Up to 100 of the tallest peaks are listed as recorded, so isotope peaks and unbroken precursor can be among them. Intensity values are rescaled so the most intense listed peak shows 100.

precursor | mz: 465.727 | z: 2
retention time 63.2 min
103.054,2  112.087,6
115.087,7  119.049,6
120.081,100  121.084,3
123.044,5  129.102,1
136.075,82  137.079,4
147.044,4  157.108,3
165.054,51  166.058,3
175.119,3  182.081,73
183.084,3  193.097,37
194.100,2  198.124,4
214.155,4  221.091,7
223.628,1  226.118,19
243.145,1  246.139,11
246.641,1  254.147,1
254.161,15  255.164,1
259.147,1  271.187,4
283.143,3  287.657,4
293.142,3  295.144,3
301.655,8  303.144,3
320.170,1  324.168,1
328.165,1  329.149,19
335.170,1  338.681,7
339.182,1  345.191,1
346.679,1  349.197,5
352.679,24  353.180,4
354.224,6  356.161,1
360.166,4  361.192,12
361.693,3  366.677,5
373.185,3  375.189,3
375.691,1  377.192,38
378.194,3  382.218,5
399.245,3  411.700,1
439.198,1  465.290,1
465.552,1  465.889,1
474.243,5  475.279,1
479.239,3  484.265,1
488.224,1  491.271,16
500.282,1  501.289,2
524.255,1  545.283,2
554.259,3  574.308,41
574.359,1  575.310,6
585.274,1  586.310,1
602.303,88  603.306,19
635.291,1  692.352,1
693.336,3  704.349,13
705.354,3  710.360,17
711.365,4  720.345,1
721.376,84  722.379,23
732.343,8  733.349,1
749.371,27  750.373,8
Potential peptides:
  GYRPQFY | 90%
Calculated monoisotopic mass: 929.4396 Da | Cleavages seen: 5 of 6 | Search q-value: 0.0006 | Observed mass: 929.439 Da | Residues whose order the peaks leave open: G1-Y2
Interpreted peaks: y_1 (182.081); y_2 (329.149); y_4 (554.259); y_5 (710.360); b_2 (221.091); b_3 (377.192); b_4 (474.243); b_5 (602.303); b_5^2+ (301.655); b_6 (749.371); b_6^2+ (375.189); y_3-H2O (439.198); y_5-NH3 (693.336); b_3-NH3 (360.166); b_5-NH3 (585.274); b_5-NH3^2+ (293.142); b_6-NH3 (732.343); b_6-NH3^2+ (366.677); a_2 (193.097); a_3 (349.197); a_5 (574.308); a_6 (721.376); int(PQ-CO) (198.124); int(PQ) (226.118); int(RP) (254.161); int(YR) (320.170); int(PQF) (373.185); int(RPQ) (382.218); int(YRPQ) (545.283); immonium R-NH3 (112.087); immonium F (120.081); immonium Y (136.075); immonium F isotope (121.084); immonium Y isotope (137.079); y_1 isotope (183.084); a_2 isotope (194.100); int(RP) isotope (255.164); b_6^2+ isotope (375.691); b_3 isotope (378.194); a_5 isotope (575.310); b_5 isotope (603.306); y_5 isotope (711.365); a_6 isotope (722.379); b_6-NH3 isotope (733.349); b_6 isotope (750.373)

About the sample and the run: The proteins were cleaved with trypsin. Acquisition instrument: Q Exactive HF.